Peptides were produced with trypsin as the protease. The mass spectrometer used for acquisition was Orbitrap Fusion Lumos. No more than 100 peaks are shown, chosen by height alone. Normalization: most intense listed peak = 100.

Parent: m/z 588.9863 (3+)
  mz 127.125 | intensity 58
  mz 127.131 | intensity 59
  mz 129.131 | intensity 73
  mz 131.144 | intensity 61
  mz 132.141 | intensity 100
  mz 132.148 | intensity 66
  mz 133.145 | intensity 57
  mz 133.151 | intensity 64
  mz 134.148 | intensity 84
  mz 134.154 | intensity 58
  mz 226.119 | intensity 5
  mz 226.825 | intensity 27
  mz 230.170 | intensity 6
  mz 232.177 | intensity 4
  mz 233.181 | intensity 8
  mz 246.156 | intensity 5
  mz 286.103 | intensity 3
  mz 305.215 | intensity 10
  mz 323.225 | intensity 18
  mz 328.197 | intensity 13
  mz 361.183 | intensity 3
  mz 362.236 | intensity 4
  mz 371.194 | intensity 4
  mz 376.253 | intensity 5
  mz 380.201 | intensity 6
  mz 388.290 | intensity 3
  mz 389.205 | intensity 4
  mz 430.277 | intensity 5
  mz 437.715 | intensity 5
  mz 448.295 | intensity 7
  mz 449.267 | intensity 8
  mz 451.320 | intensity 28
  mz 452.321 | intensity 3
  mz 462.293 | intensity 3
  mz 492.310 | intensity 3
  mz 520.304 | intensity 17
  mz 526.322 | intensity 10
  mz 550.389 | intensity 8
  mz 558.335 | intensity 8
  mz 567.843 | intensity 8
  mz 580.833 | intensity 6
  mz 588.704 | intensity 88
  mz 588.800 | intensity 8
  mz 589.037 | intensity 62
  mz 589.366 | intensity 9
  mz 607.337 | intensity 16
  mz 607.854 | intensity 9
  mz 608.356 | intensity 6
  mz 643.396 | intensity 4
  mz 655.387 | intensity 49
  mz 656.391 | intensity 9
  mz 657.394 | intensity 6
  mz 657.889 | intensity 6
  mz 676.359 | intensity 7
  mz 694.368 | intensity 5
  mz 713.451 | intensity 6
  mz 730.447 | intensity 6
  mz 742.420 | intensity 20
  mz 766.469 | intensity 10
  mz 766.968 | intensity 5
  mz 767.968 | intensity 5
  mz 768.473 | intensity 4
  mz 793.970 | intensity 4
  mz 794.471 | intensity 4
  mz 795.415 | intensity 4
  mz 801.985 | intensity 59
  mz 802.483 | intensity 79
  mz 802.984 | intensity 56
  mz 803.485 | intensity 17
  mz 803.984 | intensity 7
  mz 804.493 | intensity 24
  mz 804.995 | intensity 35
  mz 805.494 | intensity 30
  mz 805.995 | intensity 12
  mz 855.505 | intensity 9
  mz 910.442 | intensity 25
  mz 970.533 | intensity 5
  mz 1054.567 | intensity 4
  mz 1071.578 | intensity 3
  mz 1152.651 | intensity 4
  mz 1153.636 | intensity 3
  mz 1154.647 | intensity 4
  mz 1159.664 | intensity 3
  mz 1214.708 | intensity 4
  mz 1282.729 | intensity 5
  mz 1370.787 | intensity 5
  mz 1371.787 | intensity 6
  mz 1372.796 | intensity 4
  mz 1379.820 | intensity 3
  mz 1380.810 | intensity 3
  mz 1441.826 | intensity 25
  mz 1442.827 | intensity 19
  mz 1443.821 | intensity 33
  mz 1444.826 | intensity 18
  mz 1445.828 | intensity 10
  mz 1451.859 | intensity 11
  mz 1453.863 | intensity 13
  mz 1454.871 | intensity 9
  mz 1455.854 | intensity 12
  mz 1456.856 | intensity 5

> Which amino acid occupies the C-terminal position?
That is arginine (R).

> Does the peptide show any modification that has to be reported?
Yes. To report: a TMTpro tag on the N-terminus.

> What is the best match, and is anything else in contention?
{"[+304.2071]-GSASSTDLSPQAIAR": "99%"}

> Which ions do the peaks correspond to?
127.125 is reporter ion | 127.131 is reporter ion | 129.131 is reporter ion | 131.144 is reporter ion | 132.141 is reporter ion | 132.148 is reporter ion | 133.145 is reporter ion | 133.151 is reporter ion | 134.148 is reporter ion | 134.154 is reporter ion | 246.156 is y2 | 305.215 is tag ion | 328.197 is y6²⁺ | 362.236 is b1 | 430.277 is y4 | 449.267 is b2 | 492.310 is a3 | 520.304 is b3 | 558.335 is y5 | 607.337 is b4 | 655.387 is y6 | 656.391 is y6+i | 657.394 is y6+2i | 676.359 is b5-H2O | 694.368 is b5 | 742.420 is y7 | 795.415 is b6 | 855.505 is y8 | 910.442 is b7 | 970.533 is y9 | 1071.578 is y10

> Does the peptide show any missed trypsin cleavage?
None were missed.

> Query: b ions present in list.
b1, b2, b3, b4, b5, b6 and b7.